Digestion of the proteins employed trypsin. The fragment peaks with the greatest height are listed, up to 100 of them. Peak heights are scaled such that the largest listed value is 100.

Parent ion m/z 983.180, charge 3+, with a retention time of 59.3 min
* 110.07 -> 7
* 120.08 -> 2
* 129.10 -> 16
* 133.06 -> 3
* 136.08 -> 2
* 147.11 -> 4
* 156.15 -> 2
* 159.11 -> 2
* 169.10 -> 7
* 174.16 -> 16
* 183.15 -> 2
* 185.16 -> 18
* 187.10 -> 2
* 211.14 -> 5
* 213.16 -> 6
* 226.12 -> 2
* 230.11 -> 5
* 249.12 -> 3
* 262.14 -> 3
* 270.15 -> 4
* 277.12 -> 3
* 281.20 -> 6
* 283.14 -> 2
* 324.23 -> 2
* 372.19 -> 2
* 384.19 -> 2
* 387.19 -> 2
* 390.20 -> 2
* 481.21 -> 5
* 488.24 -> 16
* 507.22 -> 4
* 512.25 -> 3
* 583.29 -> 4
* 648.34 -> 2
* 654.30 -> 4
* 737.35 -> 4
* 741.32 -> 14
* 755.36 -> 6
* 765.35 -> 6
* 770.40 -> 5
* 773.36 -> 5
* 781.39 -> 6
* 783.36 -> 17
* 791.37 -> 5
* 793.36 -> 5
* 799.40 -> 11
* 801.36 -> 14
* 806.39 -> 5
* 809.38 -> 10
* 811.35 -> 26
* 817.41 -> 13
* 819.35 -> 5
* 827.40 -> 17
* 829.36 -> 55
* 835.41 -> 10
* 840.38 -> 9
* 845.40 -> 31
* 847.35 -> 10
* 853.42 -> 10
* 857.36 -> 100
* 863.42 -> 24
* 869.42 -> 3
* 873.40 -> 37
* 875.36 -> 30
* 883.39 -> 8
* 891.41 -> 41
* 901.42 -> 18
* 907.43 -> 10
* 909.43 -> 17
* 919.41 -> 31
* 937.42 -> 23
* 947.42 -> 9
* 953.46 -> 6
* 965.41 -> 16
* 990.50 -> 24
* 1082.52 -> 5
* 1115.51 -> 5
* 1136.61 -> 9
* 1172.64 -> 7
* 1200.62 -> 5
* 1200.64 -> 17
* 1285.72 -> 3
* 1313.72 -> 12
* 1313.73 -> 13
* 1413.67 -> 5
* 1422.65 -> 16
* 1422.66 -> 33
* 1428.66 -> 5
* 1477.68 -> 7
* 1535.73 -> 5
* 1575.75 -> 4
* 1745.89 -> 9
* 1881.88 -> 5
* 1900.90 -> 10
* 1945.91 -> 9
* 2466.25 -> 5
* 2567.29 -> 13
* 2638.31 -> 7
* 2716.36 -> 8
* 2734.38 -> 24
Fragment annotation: imm H 110.07 | imm F 120.08 | y1-H2O 129.10 | y1 147.11 | a2 185.16 | b2 213.16 | y3-NH3 387.19 | y4 507.22 | y5 654.30 | y6 741.32 | y7 840.38 | y8 953.46 | y9 1082.52 | y12 1422.65 | y13 1535.73 | y15 1745.89 | y21 2466.25 | y22 2567.29 | y23 2638.31
Top candidate: IVPATNQVELHPLLPQDELVSFCQEK (probable)
Molecular formula: C132H211N33O41S; Calculated monoisotopic mass: 2946.5161 Da; Explained intensity: 14%; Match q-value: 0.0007; Neutral mass: 2946.518 Da